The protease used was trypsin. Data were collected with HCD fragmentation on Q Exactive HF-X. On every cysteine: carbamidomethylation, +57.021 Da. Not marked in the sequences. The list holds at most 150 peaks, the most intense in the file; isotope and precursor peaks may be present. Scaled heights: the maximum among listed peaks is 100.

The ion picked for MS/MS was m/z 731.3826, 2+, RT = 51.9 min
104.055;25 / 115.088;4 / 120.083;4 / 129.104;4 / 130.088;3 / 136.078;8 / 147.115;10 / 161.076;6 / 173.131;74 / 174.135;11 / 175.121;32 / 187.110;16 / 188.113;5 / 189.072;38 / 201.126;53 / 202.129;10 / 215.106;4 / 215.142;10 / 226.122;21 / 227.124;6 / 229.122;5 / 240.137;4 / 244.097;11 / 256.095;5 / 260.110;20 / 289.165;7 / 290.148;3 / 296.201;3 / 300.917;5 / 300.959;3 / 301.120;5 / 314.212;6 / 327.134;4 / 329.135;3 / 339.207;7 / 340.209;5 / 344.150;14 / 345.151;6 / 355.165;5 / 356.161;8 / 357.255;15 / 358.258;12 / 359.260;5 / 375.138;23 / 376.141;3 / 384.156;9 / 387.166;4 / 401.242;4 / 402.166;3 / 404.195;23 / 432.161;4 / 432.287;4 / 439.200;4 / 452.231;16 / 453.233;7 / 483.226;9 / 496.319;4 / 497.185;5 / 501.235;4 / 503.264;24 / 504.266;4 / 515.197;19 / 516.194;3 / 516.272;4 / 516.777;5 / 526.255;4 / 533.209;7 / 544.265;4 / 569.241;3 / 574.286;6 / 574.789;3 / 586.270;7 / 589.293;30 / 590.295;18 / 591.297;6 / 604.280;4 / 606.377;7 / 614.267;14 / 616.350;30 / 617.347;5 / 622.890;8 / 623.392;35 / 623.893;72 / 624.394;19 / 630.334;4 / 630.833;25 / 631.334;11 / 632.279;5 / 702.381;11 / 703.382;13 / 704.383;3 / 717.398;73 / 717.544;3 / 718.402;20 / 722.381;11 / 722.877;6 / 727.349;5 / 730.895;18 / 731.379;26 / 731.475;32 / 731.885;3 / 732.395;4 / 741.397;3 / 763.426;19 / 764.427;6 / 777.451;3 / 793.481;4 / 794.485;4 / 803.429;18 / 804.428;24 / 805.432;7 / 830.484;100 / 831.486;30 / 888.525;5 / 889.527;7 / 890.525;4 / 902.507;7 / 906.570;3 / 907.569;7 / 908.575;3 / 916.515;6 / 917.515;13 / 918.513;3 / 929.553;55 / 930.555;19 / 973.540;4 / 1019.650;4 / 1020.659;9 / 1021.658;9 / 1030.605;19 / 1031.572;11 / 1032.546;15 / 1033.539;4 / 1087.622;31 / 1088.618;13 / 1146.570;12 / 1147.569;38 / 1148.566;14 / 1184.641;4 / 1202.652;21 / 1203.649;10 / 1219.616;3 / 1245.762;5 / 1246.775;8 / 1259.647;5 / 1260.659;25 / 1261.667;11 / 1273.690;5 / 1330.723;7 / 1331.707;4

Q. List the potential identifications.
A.
#1 MGADGTVLTLVNDR (confidence 99%)

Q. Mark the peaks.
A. y7 830.484 | y6 717.398 | y8 929.553 | b2 189.072 | y1 175.121 | y10 1087.622 | y5 616.350 | y7 isotope 831.486 | precursor++ 731.379 | Imm-M 104.055 | y4 503.264 | b4 375.138 | y3 404.195 | y11 1202.652 | y6 isotope 718.402 | b3 260.110 | y9 1030.605 | b6-H2O 515.197 | y8 isotope 930.555 | b7-H2O 614.267 | y10 isotope 1088.618 | precursor-H2O++ 722.381 | int. GAD 244.097 | y11 isotope 1203.649 | y13 1330.723 | b6 533.209 | a2 161.076 | precursor-H2O++ isotope 722.877 | b7 632.279 | int. GADG 301.120 | b8-H2O 727.349 | y12 1273.690 | y4 isotope 504.266 | y3-NH3 387.166 | y11-H2O 1184.641 | a7 604.280 | b5 432.161 | y2 290.148 | b4 isotope 376.141 | precursor++ isotope 731.885
Likely interfering peptide: SIIDDLTIHYNR (2+), giving b2 201.126 | y2 289.165 | b3 314.212 | y3 452.231 | b5 544.265 | y4 589.293 | y5 702.381 | y6 803.429 | y7 916.515 | y9 1146.570 | y10 1259.647